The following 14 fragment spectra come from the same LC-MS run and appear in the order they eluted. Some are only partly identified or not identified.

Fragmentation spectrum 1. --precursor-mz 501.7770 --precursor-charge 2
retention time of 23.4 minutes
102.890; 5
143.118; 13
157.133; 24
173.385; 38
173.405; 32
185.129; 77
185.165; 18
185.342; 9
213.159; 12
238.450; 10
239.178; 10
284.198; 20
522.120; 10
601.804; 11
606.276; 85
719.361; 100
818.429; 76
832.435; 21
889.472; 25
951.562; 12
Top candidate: LAVIN[+0.9840]GATDK
Confidence in the match: 80%
Precursor neutral mass: 1001.539 Da
Fragment ions:
y6	606.276
y7	719.361
y8	818.429
y9	889.472
b2	185.129
b3	284.198
a2	157.133
int. VI-CO	185.165
int. VI	213.159

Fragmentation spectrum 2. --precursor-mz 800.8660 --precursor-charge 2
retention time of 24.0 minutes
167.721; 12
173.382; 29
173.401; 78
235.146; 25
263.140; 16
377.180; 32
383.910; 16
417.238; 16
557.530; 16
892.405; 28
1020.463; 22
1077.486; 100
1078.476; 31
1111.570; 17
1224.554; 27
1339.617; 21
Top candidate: VYNFGGAANEGDTASK
Confidence in the match: 90%
Precursor mass error: +0.6 ppm; Intensity explained: 51%; Precursor neutral mass: 1599.717 Da; Termini: one end was not made by the enzyme; Residues whose order the peaks leave open: V1-Y2, G6-A7, A8-K16
Fragment ions:
y9	892.405
y11	1020.463
y12	1077.486
y13	1224.554
b2	263.140
b3	377.180
a2	235.146

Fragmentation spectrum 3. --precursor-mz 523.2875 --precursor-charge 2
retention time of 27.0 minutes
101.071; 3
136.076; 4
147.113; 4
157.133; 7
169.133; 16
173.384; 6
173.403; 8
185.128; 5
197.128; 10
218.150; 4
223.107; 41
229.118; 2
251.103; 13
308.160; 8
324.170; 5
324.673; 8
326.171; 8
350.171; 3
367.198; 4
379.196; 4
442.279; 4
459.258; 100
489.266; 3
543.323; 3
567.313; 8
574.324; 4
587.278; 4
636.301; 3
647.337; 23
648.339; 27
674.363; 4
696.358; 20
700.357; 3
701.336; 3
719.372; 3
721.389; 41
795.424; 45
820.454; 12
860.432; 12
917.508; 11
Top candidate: GAPVFN[+0.9840]QIAK
Confidence in the match: 65%
Lower-ranked matches: GAPVFNQ[+0.9840]IAK (30%)
The site of the modification is ambiguous.
Precursor neutral mass: 1044.560 Da
Fragment ions, assuming the first:
y1	147.113
y2	218.150
y5	574.324
y6	721.389
y7	820.454
y8	917.508
y8++	459.258
b6	587.278
a2	101.071

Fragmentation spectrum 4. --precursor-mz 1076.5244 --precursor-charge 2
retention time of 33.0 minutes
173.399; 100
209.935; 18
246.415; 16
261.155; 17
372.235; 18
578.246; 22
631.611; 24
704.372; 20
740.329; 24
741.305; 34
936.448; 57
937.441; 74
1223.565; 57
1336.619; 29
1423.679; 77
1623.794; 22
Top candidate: AELNTSLSLANTPVYSN[+0.9840]N[+0.9840]NK
Confidence in the match: 70%
Lower-ranked matches: AELNTSLSLANTPVYSN[+0.9840]NN[+0.9840]K (5%); AELNTSLSLANTPVYSNN[+0.9840]N[+0.9840]K (5%)
The site of the modification is ambiguous.
Precursor neutral mass: 2151.034 Da
Fragment ions, assuming the first:
y2	261.155
y5	578.246
y6	741.305
y8	937.441
y11	1223.565
y12	1336.619
y13	1423.679
y15	1623.794

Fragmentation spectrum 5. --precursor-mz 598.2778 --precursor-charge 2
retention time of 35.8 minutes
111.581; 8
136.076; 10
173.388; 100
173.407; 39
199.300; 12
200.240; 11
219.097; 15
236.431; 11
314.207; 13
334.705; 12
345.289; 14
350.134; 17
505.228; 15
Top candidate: GEYVEIQGTAE
Confidence in the match: 80%
Precursor neutral mass: 1194.541 Da
Fragment ions:
y2	219.097
y5	505.228
b3	350.134
immonium Y	136.076

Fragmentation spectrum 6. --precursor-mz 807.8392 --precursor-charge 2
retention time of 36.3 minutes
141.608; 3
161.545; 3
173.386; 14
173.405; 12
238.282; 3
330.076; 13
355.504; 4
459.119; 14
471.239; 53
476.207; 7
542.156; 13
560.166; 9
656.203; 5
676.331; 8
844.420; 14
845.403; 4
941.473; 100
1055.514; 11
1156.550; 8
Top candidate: C[+39.9949]DAETNPPASIDEGR
Confidence in the match: 70%
Precursor neutral mass: 1613.664 Da
Fragment ions:
y4	476.207
y6	676.331
y8	844.420
y9	941.473
y9++	471.239
y10	1055.514
y11	1156.550
b3	330.076
b4	459.119
b5	560.166
b5-H2O	542.156
b6-H2O	656.203

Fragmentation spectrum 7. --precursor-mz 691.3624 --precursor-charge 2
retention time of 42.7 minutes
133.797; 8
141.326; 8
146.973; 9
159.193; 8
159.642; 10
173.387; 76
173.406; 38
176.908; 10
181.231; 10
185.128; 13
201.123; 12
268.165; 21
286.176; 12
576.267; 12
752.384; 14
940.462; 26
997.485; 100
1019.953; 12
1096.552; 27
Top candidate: LATVGSTSTSTGTAK
Confidence in the match: 90%
Precursor mass error: +0.4 ppm; Intensity explained: 53%; Precursor neutral mass: 1380.710 Da; Termini: one end was not made by the enzyme; Residues whose order the peaks leave open: L1-A2, S6-T7, S8-K15
Fragment ions:
y8	752.384
y10	940.462
y11	997.485
y12	1096.552
b2	185.128
b3	286.176
y2-NH3	201.123
b3-H2O	268.165

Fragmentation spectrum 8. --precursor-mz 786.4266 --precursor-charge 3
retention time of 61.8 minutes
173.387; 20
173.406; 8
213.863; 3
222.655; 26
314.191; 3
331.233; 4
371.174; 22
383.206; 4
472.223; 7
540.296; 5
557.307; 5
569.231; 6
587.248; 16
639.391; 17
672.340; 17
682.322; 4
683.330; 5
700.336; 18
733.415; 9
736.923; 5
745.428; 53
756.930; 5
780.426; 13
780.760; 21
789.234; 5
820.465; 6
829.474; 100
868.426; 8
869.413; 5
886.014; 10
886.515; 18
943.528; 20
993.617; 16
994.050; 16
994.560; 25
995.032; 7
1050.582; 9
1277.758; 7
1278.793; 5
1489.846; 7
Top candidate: C[+57.0215]PLTDLPAPN[+0.9840]GQVPQRPALAIK
Confidence in the match: 90%
Precursor mass error: +0.3 ppm; Intensity explained: 79%; Precursor neutral mass: 2356.258 Da; Residues whose order the peaks leave open: C1-P2, P7-A8, P9-N10, G11-V13, P14-L19, A20-K22
Fragment ions:
y3	331.233
y9	993.617
y12	1277.758
y12++	639.391
y14	1489.846
y14++	745.428
y16++	829.474
y17++	886.014
y18++	943.528
y19++	994.050
y20++	1050.582
b3	371.174
b4	472.223
b5	587.248
b6	700.336
b8	868.426
y14-NH3++	736.923
b5-H2O	569.231
b6-H2O	682.322
a6	672.340
precursor-H2O+++	780.426
precursor-H2O+++ M+1	780.760
y17++ M+1	886.515
y19++ M+1	994.560

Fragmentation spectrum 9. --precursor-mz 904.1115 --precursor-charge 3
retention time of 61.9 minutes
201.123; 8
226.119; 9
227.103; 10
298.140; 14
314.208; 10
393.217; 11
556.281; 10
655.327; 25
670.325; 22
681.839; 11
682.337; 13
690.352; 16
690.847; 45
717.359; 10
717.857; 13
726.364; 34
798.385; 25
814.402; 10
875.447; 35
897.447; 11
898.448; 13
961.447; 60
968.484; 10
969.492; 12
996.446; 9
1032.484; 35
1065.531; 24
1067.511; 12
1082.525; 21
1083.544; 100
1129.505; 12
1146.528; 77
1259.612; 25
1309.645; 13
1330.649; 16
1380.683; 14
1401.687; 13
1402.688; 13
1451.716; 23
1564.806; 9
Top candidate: no peptide assigned
Precursor neutral mass: 2709.313 Da

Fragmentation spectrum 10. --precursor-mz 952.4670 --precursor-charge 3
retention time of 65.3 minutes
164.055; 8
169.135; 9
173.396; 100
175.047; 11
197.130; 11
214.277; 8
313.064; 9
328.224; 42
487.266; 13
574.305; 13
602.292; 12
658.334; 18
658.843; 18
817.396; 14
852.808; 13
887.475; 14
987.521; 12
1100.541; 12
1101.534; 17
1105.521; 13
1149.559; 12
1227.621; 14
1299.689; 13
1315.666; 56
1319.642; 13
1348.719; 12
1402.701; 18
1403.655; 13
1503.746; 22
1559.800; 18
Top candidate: FLNAQAGDLSTYATSPIW[+31.9898]SVVDGPWK
Confidence in the match: 40%
Precursor neutral mass: 2854.379 Da
Fragment ions:
y4	487.266
y5	602.292
y8	887.475
y9	1105.521
y11	1315.666
y11++	658.334
y12	1402.701
y13	1503.746
b5	574.305
b8	817.396
b11-H2O	1100.541
b11-NH3	1101.534

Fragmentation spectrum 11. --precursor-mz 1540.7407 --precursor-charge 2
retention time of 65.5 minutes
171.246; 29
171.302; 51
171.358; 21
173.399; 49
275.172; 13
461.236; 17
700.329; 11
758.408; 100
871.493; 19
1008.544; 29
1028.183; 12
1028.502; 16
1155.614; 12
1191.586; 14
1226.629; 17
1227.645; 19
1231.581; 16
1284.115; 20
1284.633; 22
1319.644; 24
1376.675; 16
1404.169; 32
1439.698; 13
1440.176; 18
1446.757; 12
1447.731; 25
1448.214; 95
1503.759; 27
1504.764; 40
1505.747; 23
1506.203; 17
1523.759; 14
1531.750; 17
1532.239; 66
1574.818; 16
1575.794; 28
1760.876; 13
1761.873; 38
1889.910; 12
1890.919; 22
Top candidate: ANGSIAN[+0.9840]ASGALYEWAGGYAFHLPTVADAGK
Confidence in the match: 60%
Lower-ranked matches: AN[+0.9840]GSIANASGALYEWAGGYAFHLPTVADAGK (20%)
The site of the modification is ambiguous.
Precursor neutral mass: 3079.467 Da
Fragment ions, assuming the first:
y3	275.172
y5	461.236
y8	758.408
y9	871.493
y10	1008.544
y11	1155.614
y14	1446.757
y15	1503.759
y16	1574.818
y17	1760.876
y18	1889.910
y25++	1284.115
y26++	1319.644
y29++	1448.214
b8	700.329
b12	1028.502
b13	1191.586
y29-NH3++	1439.698
precursor-H2O++	1531.750
precursor-NH3++	1532.239
y15 M+1	1504.764
y18 M+1	1890.919

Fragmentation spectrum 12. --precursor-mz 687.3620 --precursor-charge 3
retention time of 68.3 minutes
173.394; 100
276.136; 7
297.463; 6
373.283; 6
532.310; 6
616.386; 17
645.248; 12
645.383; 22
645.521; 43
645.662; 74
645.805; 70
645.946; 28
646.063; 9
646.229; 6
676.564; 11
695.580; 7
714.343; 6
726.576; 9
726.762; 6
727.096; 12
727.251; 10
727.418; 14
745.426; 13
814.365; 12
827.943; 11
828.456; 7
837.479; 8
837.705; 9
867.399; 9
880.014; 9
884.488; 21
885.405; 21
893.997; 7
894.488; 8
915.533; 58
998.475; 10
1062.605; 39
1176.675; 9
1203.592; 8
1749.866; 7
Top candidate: EAALN[+0.9840]GGEAAIFGLEGWLLK
Confidence in the match: 75%
Precursor neutral mass: 2059.064 Da
Fragment ions:
y3	373.283
y5	616.386
y6	745.426
y8	915.533
y9	1062.605
b9	814.365
b10	885.405
b11	998.475
y6-H2O	727.418
b10-H2O	867.399

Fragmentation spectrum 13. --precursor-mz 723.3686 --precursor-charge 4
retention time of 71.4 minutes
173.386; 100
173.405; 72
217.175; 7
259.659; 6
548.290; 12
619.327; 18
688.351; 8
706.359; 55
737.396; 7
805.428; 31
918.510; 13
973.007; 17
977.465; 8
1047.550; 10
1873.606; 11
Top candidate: GATTVEADTVEAIDKNVQELVSAMLER with an M+1 precursor
Confidence in the match: 90%
Intensity explained: 44%; Precursor neutral mass: 2889.445 Da (M+1 peak); Residues whose order the peaks leave open: G1-V10, E11-Q18, M24-R27
Fragment ions:
y4	548.290
y5	619.327
y6	706.359
y7	805.428
y8	918.510
y9	1047.550
y17++	973.007
y6-H2O	688.351

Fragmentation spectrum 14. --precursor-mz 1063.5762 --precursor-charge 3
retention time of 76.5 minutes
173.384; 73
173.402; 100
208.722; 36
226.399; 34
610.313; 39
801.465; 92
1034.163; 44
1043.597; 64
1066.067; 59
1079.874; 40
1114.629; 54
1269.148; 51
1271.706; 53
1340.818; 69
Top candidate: YPIFGSGGGAQLATELGVELLAELPLTMALR with an M+1 precursor
Confidence in the match: 60%
Precursor neutral mass: 3187.707 Da (M+1 peak)
Fragment ions:
y7	801.465
y9	1043.597
y10	1114.629
y12	1340.818

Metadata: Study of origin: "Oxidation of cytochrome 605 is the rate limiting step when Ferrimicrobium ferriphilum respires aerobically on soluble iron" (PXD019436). This sample is of Ferrimicrobium acidiphilum DSM 19497 origin. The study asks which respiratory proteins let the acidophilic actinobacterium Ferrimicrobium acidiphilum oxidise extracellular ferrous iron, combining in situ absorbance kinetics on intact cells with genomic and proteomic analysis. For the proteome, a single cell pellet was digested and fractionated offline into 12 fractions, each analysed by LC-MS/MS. Experimental condition: run type: fraction series; strain: DSM 19497; material: cells; fraction: basic reverse phase fraction 01. Digestion enzyme: trypsin. Spectra were acquired by HCD fragmentation; the instrument was Orbitrap Fusion.